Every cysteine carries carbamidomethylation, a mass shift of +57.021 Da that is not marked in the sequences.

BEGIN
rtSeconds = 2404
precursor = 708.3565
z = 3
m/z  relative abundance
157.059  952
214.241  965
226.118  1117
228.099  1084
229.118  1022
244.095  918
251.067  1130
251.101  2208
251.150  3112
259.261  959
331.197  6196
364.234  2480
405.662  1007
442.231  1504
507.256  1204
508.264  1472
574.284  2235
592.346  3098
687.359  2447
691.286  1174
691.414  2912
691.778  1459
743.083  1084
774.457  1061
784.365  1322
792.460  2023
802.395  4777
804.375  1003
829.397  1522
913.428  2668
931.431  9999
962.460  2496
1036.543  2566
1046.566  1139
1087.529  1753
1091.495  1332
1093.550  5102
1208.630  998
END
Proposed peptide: LHIVEVTEDGVEDLNEPSK
Assignment confidence: 0.99
Other contenders: n/a
Theoretical neutral mass: 2122.0430 Da
Precursor mass error: +2.2 ppm
Intensity explained: 69%
Protein match: Eomesodermin homolog (EOMES, O95936)
Position in protein: 400-418
Neutral mass: 2122.048 Da
Order taken from the database: L1-H2, V4-E5, E8-D9, N15-E16, P17-K19
Matched peaks:
| m/z | ion |
|---|---|
| 229.118 | internal-VE |
| 244.095 | internal-NE |
| 251.150 | b2 |
| 331.197 | y3 |
| 364.234 | b3 |
| 442.231 | y4-H2O |
| 574.284 | y5 |
| 592.346 | b5 |
| 687.359 | y6 |
| 691.414 | b6 |
| 774.457 | b7-H2O |
| 792.460 | b7 |
| 802.395 | y7 |
| 913.428 | y8-H2O |
| 931.431 | y8 |
| 1036.543 | b9 |
| 1087.529 | y10 |
| 1093.550 | b10 |

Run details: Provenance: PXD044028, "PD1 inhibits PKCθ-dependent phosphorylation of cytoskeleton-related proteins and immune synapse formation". Sample organism: Homo sapiens. CD4 T cells lysed in Triton buffer; anti-PKCθ immunoprecipitation on protein G beads; 1D SDS-PAGE, 6 gel regions in-gel trypsin digested; nanoLC C18 40 cm, Q Exactive Plus DDA top10 HCD; fractions merged in search. The sample: material: primary CD4 T cells; extract: anti-PKCθ immunoprecipitation. enzyme=trypsin.